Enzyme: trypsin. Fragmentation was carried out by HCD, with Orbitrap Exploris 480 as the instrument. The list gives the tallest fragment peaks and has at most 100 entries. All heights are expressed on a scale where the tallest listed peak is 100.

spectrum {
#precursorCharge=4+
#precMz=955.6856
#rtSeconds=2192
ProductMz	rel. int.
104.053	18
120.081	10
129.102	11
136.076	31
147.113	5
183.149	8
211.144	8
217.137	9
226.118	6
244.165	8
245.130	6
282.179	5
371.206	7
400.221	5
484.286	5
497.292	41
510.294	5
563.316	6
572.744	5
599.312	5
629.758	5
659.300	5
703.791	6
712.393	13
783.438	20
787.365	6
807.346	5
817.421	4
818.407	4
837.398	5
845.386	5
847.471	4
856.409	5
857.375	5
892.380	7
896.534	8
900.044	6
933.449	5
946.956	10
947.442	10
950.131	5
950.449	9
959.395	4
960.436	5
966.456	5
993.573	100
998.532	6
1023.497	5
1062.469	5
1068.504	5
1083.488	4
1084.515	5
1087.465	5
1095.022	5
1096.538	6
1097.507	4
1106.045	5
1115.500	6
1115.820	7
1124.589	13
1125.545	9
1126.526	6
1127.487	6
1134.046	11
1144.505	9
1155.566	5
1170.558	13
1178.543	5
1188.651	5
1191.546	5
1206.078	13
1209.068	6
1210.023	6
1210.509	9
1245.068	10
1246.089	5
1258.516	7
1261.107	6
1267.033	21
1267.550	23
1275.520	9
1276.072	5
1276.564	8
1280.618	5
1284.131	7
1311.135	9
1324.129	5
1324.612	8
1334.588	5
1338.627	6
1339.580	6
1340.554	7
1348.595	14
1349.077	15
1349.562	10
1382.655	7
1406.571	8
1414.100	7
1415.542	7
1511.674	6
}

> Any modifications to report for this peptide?
No, none to report.

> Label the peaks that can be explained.
y1 at 147.113, y3 at 371.206, y4 at 484.286, y5 at 599.312, y6 at 712.393, y7 at 783.438, y8 at 896.534, y9 at 993.573, y9++ at 497.292, y20++ at 1134.046, y23++ at 1338.627, b6 at 659.300, b8 at 787.365, b10 at 959.395, b11 at 1087.465, b12 at 1144.505, b12++ at 572.744, b13 at 1275.520, b14 at 1406.571, b14++ at 703.791, b23++ at 1210.023, b24++ at 1267.033, b26++ at 1414.100, y1-H2O at 129.102, y19-H2O++ at 1096.538, y20-NH3++ at 1125.545, b13-NH3 at 1258.516, b13-NH3++ at 629.758, b25-H2O++ at 1339.580, internal PL-CO at 183.149, internal PL at 211.144, internal PLA at 282.179, internal PLALD at 510.294, immonium M at 104.053, immonium F at 120.081, immonium Y at 136.076

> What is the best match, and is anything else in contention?
GSKEEQGAGDQGMMFGYASKETENYMPLALDISHK [highly likely, 90%]

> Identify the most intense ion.
The peak at m/z 993.573 belongs to y9, i.e. the last 9 residues (PLALDISHK), charge 1+.